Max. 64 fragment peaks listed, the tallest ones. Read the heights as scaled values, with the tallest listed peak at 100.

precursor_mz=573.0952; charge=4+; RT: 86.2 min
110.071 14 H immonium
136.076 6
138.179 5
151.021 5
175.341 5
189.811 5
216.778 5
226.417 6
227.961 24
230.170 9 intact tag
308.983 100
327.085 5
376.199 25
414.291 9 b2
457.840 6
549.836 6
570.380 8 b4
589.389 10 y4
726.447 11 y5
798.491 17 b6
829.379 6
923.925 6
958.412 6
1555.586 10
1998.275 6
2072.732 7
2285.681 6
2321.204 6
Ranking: {"(tmt)-AIVGLDVEPLDVLHGVGK(tmt)": "fairly confident"}
Calculated mass: 2288.3510 Da
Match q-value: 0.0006
Order taken from the database: A1-I2, V3-G4, L5-D6, V7-L13, G15-K18

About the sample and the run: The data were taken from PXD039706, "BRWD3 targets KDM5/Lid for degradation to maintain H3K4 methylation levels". Material from Drosophila melanogaster was analysed. Proteins were digested with trypsin. Instrument and fragmentation method: Orbitrap Fusion, HCD.